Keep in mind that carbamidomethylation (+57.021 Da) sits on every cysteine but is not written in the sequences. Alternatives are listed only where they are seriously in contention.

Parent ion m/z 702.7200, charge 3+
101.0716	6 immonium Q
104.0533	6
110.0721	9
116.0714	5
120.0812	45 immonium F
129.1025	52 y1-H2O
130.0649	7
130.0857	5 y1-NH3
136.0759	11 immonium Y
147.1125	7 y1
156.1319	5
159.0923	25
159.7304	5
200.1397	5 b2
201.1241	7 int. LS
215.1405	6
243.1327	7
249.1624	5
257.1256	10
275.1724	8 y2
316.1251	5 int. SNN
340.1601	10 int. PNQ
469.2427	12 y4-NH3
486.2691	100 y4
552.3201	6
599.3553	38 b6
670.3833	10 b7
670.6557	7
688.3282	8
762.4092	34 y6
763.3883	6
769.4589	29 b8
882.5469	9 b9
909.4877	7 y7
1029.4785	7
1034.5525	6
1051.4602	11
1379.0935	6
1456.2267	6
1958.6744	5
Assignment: AKGLQTAVLSNNFYLPNQK
Match probability: 99%
Runners-up: nothing close
Modified residues: none | Calculated mass: 2105.1269 Da | Explained intensity: 71% | Backbone bonds with an ion: 10 of 18 | Protein: Acyl-CoA dehydrogenase family member 10 (ACAD10, Q6JQN1) | Protein positions: 147-165 | Taxon: Homo sapiens | Precursor neutral mass: 2105.138 Da

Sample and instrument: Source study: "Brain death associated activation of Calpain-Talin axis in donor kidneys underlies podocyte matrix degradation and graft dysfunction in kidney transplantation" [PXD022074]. Sample from Homo sapiens. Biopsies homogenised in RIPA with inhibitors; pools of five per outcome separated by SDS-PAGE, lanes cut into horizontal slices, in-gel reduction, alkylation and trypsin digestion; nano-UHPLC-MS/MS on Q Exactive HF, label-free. Proteins were proteolysed with trypsin. These spectra were measured on Q Exactive HF.